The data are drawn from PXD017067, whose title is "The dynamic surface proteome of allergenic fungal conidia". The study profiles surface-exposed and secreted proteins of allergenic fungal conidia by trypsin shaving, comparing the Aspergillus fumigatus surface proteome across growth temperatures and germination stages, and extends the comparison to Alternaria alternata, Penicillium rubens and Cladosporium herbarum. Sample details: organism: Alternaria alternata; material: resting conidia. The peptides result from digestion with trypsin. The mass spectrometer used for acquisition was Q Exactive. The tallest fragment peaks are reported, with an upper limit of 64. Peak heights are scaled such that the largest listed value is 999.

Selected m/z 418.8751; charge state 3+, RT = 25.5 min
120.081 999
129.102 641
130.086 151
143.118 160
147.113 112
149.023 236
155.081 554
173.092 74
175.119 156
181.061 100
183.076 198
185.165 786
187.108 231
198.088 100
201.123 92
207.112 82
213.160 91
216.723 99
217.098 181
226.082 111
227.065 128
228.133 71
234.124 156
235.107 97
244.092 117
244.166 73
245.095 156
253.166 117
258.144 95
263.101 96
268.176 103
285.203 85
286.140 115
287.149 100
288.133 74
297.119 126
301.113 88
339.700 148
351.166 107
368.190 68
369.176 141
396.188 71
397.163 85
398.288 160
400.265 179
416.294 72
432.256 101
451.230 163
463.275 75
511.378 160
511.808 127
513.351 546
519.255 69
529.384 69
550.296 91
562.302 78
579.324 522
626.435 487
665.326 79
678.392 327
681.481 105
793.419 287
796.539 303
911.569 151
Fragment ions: y1 147.113, y3 432.256, y4 579.324, y5 678.392, y5++ 339.700, y6 793.419, y1-H2O 129.102, y1-NH3 130.086, y2-H2O 258.144, y4-NH3 562.302, y8-NH3++ 519.255, b2-H2O 183.076, b3-H2O 297.119, a2 173.092, immonium F 120.081
Best candidate: EANFDVFREK
Chance of being right: 99%
Mods: none; Calculated mass: 1253.6041 Da; Mass error: -0.5 ppm; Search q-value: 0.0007; Measured neutral mass: 1253.603 Da